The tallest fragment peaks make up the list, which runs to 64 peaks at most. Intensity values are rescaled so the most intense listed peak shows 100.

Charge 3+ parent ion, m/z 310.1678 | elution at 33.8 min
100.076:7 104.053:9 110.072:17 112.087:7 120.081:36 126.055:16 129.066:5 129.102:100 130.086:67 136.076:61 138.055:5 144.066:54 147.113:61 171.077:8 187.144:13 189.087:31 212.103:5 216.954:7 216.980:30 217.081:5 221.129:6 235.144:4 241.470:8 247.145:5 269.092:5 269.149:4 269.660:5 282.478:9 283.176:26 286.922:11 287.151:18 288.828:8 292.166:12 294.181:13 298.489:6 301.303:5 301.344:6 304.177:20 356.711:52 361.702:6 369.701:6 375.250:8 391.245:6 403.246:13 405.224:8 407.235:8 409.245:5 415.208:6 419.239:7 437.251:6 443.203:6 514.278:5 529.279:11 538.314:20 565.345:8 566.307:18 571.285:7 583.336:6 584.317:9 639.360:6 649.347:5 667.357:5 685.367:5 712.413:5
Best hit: DTFRVYK (confident)
PTMs: none | Molecular formula: C43H65N11O12 | Error: +0.2 ppm | Bond coverage: 5 of 6 | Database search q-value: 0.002 | Source protein: Protein phosphatase methylesterase 1 (Ppme1, Q8BVQ5) | Residues: 65-71 | Protein's organism: Mus musculus
Assignments:
mz,ion
112.087,imm. R-NH3
120.081,imm. F
129.102,y1-H2O
130.086,y1-NH3
136.076,imm. Y
147.113,y1
189.087,a2
217.081,b2
283.176,y4²⁺
292.166,y2-H2O
356.711,y5²⁺
403.246,internal-FRV
405.224,internal-TFR
407.235,y6²⁺
409.245,y3
419.239,internal-RVY
565.345,y4
566.307,internal-FRVY
712.413,y5

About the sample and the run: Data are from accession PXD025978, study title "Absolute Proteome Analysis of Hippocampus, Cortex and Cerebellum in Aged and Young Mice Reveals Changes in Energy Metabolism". The sample was sourced from Mus musculus. Conditions of this sample: strain: C57BL/10J; extract: SDS lysate, MED FASP LysC and trypsin digest. Digestion protease: trypsin. Tandem mass spectra were obtained on Q Exactive HF by means of HCD fragmentation.